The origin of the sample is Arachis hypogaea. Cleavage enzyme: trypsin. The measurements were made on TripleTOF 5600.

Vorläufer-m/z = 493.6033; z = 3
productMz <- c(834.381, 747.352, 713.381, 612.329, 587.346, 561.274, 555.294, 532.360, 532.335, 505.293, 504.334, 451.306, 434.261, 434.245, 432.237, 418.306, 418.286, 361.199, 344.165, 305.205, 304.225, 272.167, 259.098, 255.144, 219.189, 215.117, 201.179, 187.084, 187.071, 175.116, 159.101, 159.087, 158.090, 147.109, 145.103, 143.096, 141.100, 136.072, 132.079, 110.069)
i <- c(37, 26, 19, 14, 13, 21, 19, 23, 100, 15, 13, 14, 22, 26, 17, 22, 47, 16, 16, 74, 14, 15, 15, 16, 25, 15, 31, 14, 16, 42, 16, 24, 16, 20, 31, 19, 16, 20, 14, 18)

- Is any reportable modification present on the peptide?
  Yes. On the peptide: an iTRAQ 8-plex tag on the N-terminus.

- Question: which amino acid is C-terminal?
  R, that is, arginine.

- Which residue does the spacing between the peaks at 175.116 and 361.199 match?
  Difference 186.083, in line with tryptophan (W) (residue mass 186.079).

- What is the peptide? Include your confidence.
  [+304.2054]-LNISGEEAWR (99%)

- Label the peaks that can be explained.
  158.090 is y1-NH3 | 175.116 is y1 | 344.165 is y2-NH3 | 361.199 is y2 | 432.237 is y3 | 532.335 is b2 | 561.274 is y4 | 747.352 is y6 | 834.381 is y7

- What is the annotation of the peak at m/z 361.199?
  Identity of m/z 361.199: y2 - the last 2 residues (WR), charge 1+.

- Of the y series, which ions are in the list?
  y1, y2, y3, y4, y6 and y7.